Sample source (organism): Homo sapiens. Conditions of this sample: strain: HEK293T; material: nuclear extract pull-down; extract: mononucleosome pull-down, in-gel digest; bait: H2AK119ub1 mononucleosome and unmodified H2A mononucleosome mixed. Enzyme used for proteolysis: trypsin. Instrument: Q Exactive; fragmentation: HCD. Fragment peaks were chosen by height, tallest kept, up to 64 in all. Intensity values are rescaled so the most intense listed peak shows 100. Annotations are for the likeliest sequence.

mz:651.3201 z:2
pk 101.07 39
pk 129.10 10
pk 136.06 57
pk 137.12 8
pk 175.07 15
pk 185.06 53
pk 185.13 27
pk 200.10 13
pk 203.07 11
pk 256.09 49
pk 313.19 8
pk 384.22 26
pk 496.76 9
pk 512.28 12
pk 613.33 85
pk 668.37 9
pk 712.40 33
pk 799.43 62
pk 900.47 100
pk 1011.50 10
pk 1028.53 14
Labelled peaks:
y1 +R(+10.01) 185.13
y2 +Q 313.19
y3 +A 384.22
y4 +Q 512.28
y5 +T 613.33
y6 +V 712.40
y7 +S 799.43
y8 +T 900.47
y9 +Q 1028.53
b2 +DS 203.07
y9-17 1011.50
b2-18 185.06
b3-18 256.09
a2 175.07
internal-AQ 200.10
immonium Q 101.07
Match: DSAQTSVTQAQR(+10.01), 99%
Mods: a heavy SILAC label on R12
Chemical formula: C44[13C]6H86N14[15N]4O22
Calculated mass: 1300.6247 Da
Share of listed intensity explained: 86%
Bond coverage: 10 of 11
Species: Homo sapiens
Order taken from the database: D1-S2